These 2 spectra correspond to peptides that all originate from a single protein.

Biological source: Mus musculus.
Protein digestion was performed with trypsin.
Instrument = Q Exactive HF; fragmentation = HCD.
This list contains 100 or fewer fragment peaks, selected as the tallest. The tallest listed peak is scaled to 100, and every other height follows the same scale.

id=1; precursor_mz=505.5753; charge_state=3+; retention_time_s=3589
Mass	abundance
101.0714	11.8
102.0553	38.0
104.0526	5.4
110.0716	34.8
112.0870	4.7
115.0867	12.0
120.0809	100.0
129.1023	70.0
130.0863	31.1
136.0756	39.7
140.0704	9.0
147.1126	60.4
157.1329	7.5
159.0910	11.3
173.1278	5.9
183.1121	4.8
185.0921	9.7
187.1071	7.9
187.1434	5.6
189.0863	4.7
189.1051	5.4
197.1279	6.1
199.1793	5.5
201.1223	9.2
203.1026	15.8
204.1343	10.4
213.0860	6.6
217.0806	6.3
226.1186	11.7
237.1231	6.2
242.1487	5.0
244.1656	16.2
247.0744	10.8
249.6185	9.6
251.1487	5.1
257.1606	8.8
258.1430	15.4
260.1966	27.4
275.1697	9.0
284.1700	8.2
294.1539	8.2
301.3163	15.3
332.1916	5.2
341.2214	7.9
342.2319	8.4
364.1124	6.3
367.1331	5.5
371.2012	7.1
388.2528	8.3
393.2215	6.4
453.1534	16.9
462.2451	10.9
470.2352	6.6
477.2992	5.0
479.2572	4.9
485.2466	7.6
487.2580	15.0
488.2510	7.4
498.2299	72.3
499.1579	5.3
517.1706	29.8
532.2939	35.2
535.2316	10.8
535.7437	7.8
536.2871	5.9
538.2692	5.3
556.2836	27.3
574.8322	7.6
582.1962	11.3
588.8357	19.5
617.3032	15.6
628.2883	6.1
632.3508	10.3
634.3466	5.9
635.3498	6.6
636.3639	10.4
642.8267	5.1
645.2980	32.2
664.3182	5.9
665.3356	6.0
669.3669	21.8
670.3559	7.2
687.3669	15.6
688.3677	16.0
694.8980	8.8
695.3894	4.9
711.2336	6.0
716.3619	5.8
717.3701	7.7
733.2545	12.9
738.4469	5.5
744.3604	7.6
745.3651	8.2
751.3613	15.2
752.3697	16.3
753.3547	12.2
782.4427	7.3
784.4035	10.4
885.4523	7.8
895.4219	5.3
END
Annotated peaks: y1 147.1126 | y2 284.1700 | y3 371.2012 | y4 485.2466 | y5 556.2836 | y6 669.3669 | y7 782.4427 | y8 885.4523 | b6 517.1706 | b8 733.2545 | y1-18 129.1023 | y1-17 130.0863 | y5-18 538.2692 | b6-18 499.1579 | imm. H 110.0716
Peptide candidates:
  PGGCSDICLLANSHK	0.99

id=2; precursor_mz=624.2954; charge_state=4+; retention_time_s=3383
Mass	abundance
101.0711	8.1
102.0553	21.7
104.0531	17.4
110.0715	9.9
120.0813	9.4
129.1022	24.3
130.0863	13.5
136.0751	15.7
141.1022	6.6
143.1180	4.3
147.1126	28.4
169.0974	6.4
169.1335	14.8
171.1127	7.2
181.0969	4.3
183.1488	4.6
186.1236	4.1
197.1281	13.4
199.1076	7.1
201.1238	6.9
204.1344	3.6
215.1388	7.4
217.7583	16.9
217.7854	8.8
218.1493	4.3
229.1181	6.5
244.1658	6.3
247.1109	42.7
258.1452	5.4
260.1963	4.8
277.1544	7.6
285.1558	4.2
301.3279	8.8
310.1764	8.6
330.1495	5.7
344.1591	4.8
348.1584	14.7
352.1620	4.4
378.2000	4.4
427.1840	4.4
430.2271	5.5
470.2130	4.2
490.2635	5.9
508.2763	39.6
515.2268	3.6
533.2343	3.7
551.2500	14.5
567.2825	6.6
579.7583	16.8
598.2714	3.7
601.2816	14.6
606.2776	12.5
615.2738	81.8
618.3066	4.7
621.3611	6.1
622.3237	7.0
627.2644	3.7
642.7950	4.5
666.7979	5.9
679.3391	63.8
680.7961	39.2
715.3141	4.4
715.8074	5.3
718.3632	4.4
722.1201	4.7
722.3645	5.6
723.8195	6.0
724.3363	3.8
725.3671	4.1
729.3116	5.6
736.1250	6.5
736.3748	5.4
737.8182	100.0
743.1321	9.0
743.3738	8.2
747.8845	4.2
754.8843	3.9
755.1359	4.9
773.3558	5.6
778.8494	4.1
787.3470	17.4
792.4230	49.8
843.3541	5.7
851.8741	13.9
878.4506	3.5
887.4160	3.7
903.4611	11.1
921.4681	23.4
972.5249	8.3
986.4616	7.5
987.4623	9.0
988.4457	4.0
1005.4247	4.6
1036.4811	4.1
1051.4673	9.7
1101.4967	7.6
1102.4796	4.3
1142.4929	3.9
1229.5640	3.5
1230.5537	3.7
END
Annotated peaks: y1 147.1126 | y2 310.1764 | y4 508.2763 | y5 622.3237 | y6 679.3391 | y7 792.4230 | y8 921.4681 | b4 470.2130 | b5 598.2714 | b8 986.4616 | b9 1101.4967 | b9(2+) 551.2500 | b10(2+) 579.7583 | b11(2+) 615.2738 | b12(2+) 680.7961 | b13(2+) 737.8182 | b14(2+) 787.3470 | b15(2+) 851.8741 | y1-18 129.1022 | y1-17 130.0863 | y4-18 490.2635 | y8-18 903.4611 | b11-18(2+) 606.2776 | b13-17(2+) 729.3116 | b15-17(2+) 843.3541 | internal-IG-28 143.1180 | internal-IG 171.1127 | internal-PT-18 181.0969 | internal-PT 199.1076 | internal-VE-28 201.1238 | internal-VE 229.1181 | internal-IGN 285.1558 | imm. Q 101.0711 | imm. E 102.0553 | imm. M 104.0531 | imm. H 110.0715 | imm. F 120.0813 | imm. Y 136.0751 | b8 13C 987.4623
Peptide candidates:
  GFQHQRMTN(deam)GAMNVEIGNPTYK	0.98

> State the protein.
Prolow-density lipoprotein receptor-related protein 1 (Lrp1, Q91ZX7).